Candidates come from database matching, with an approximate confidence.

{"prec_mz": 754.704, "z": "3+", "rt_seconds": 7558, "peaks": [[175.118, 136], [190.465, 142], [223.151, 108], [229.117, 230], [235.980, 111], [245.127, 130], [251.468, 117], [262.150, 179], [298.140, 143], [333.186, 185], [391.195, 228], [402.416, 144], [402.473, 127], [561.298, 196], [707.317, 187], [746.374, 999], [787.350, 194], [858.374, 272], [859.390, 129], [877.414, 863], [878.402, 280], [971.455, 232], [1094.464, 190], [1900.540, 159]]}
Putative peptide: DSQDLDLAILDSVMGQLDASR 0.90
Mods: none
Backbone bonds with an ion: 9 of 20
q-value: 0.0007
Termini: one end was not made by the enzyme
Explained peaks:
175.118,y1
262.150,y2
333.186,y3
561.298,y5
746.374,y7
877.414,y8
787.350,b7
858.374,b8
971.455,b9
245.127,y2-NH3
859.390,y8-H2O
229.117,int(DL)

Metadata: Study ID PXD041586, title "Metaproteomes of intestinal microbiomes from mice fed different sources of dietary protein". Sample details: strain: C57BL/6J; material: feces; treatment: 20% casein protein diet. Proteolysis: trypsin. The fragmentation method was HCD, and the measurements were made on Q Exactive HF.